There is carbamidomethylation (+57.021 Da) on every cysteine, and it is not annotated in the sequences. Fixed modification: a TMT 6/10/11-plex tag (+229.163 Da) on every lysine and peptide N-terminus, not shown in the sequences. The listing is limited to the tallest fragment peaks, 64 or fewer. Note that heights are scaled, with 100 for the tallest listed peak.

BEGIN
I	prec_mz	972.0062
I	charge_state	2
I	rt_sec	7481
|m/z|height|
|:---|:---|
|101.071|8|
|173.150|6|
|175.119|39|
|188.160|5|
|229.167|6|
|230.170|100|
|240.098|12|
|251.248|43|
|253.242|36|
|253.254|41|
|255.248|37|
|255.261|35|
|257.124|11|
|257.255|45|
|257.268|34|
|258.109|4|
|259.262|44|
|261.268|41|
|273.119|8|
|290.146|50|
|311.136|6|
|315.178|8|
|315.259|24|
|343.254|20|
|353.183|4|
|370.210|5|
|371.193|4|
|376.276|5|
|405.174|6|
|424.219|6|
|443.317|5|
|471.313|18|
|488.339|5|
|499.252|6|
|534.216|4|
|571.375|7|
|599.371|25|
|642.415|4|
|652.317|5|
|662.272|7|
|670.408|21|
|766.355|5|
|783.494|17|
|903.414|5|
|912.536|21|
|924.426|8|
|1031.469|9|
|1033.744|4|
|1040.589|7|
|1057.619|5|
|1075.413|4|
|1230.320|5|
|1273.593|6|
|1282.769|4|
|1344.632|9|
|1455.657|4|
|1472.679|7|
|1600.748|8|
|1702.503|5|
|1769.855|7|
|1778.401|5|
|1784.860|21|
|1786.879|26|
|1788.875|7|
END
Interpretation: IQQALEQQIQEDDR
Certainty: confident, 99%
Also possible: none found
Modified residues: only the fixed ones
Calculated monoisotopic mass: 1941.9959 Da
Precursor error: +1.0 ppm
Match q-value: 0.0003
Source protein: MICOS complex subunit MIC60 (MGAL_10B032260, A0A8B6F587)
Fragment ions:
mz,ion
230.170,intact tag
290.146,y2
175.119,y1
599.371,b3
315.259,a1
670.408,b4
912.536,b6
343.254,b1
471.313,b2
783.494,b5
1031.469,y8
1344.632,y11
273.119,y2-NH3
101.071,imm Q
1600.748,y13
1040.589,b7
571.375,a3
662.272,y5
1472.679,y12
499.252,LEQQ internal
405.174,y3
1273.593,y10
443.317,a2
903.414,y7
370.210,QQI internal
534.216,y4
353.183,LEQ-H2O internal
642.415,a4
371.193,LEQ internal
1455.657,y12-NH3

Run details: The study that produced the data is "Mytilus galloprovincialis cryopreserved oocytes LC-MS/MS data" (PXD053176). Organism(s): Mytilus galloprovincialis. Recorded for this sample: material: oocytes; multiplexed conditions: seawater control, DMSO 1.5 M, ethylene glycol 1.5 M, each cryoprotectant with flash freezing or monitored slow freezing; fraction: 3. The peptides come from proteins digested with trypsin. The mass spectrometer used for acquisition was LTQ Orbitrap Elite.